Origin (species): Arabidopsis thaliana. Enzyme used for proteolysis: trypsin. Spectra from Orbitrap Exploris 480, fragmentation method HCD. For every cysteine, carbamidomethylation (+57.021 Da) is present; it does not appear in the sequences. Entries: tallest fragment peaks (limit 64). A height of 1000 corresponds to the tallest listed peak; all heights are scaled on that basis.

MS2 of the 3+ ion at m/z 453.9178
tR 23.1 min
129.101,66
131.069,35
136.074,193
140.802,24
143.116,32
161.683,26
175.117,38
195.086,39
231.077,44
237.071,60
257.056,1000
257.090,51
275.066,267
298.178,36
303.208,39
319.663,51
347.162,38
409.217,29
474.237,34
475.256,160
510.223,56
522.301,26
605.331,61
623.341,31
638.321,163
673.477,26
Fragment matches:
mz,ion
303.208,y2 +RK
475.256,y4 +GD
638.321,y5 +Y
319.663,y5++
409.217,b4
522.301,b5 +L
623.341,b6 +T
129.101,y1-H2O
605.331,b6-H2O
143.116,a2
136.074,Y immonium
Top hit: LGHTLTVYGDRK
Chance of being right: 90%
Modified residues: none | Chemical formula: C60H98N18O18 | Calculated monoisotopic mass: 1358.7306 Da | Mass error: +0.7 ppm | Explained intensity: 32% | Bond coverage: 6 of 11 | Neutral mass: 1358.732 Da